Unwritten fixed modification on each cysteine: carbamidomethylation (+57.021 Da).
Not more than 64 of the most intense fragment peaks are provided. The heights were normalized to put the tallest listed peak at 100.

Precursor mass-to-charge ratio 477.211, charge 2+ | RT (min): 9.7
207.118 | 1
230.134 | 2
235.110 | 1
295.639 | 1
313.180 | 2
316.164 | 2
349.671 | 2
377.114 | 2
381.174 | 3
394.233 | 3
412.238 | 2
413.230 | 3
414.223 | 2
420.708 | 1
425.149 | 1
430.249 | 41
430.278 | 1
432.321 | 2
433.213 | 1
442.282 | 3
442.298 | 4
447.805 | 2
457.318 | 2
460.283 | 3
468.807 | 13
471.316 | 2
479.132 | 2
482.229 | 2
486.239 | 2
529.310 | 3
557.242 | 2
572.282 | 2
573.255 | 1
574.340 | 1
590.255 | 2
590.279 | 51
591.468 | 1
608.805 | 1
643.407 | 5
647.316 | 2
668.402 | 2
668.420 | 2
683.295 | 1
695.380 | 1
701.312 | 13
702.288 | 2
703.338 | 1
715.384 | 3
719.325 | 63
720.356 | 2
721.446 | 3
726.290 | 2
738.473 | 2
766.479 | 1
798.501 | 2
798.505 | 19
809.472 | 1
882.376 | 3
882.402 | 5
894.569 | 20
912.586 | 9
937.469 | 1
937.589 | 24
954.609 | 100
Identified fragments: {"a2": 207.12, "b2": 235.11, "y5²⁺": 295.64, "y3-NH3": 316.16, "y4-H2O": 412.24, "y4": 430.25, "y5-NH3": 573.26, "y5": 590.28, "y6-H2O": 701.31, "y6-NH3": 702.29, "y6": 719.33, "y7": 882.38}
Putative peptide: AYECPSAR (very strong)
Modified residues: only the fixed ones; Elemental formula: C39H60N12O14S; Explained intensity: 39%; Measured neutral mass: 952.407 Da

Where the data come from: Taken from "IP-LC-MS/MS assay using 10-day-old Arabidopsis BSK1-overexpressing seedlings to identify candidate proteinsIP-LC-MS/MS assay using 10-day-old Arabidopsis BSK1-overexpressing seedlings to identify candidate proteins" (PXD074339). Taxonomy: Arabidopsis thaliana. Recorded for this sample: material: seedlings; time: 10 days; extract: anti-GFP immunoprecipitation. Digestion was done with trypsin. MS/MS on timsTOF Pro, fragmentation by CID.